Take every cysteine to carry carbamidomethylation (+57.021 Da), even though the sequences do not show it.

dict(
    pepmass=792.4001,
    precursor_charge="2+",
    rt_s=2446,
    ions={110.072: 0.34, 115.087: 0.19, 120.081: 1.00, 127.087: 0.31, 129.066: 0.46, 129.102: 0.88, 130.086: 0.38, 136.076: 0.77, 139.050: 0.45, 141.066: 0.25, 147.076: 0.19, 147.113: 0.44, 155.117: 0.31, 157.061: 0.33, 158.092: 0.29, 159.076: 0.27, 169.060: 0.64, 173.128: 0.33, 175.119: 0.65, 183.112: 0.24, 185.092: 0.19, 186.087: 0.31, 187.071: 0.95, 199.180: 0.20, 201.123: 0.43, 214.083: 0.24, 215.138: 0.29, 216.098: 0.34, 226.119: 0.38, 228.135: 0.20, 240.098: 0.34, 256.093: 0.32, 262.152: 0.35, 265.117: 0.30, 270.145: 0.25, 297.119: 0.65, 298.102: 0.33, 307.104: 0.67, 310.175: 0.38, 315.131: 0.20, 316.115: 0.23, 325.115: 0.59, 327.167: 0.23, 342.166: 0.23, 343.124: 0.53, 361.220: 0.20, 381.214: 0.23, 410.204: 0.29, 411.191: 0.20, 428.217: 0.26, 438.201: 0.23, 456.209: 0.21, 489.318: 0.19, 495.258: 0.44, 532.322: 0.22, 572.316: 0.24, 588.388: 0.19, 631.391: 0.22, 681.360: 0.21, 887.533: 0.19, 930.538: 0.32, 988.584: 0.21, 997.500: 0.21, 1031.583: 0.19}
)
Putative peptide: EGSSIINTTSVNAYK 99%
Mods: none
Formula: C67H110N18O26
Monoisotopic mass: 1582.7839 Da
Precursor mass error: +1.1 ppm
Backbone bonds with an ion: 7 of 14
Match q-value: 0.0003
Observed mass: 1582.786 Da
Marked peaks: y1+ +K = 147.113, y2+ +Y = 310.175, y3+ +A = 381.214, y4+ +N = 495.258, y6+ +SV = 681.360, y9+ +NTT = 997.500, b2+ +EG = 187.071, y1-H2O+ = 129.102, y1-NH3+ = 130.086, b2-H2O+ = 169.060, b3-H2O+ = 256.093, b4-H2O+ = 343.124, b5-H2O+ = 456.209, a2+ = 159.076, immonium Y = 136.076

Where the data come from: enzyme=trypsin. Fragmentation type: HCD.